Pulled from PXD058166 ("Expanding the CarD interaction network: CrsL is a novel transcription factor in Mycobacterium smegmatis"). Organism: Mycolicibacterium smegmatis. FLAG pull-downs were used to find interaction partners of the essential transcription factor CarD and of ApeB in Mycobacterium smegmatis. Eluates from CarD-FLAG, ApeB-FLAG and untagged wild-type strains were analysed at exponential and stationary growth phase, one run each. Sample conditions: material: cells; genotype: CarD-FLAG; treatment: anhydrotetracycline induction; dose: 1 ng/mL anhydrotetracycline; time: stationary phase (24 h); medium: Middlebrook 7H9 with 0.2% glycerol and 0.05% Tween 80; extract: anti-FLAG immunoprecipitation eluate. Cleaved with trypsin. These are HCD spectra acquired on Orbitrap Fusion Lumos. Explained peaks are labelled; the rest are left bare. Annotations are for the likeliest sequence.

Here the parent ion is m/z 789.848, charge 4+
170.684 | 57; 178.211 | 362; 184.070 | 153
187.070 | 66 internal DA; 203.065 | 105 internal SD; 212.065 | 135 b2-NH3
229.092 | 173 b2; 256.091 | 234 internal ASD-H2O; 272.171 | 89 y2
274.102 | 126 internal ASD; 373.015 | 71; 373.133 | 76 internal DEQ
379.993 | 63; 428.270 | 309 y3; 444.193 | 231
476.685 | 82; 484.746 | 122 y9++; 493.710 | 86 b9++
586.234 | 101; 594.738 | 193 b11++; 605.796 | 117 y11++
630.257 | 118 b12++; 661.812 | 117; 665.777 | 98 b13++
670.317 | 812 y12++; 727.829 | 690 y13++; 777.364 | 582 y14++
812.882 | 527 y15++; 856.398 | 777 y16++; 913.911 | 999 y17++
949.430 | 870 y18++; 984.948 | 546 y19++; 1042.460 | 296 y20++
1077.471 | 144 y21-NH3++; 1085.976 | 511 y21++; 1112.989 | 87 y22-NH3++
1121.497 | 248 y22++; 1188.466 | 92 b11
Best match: NNDDDKNVASDAADSAVDEQNGPAAEDRPR
Chance of being right: 0.99
Modified residues: none | Theoretical neutral mass: 3155.3624 Da | Bonds covered: 16 of 29 | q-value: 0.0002 | Order taken from the database: D3-V8, Q20-N21, G22-D27, P29-R30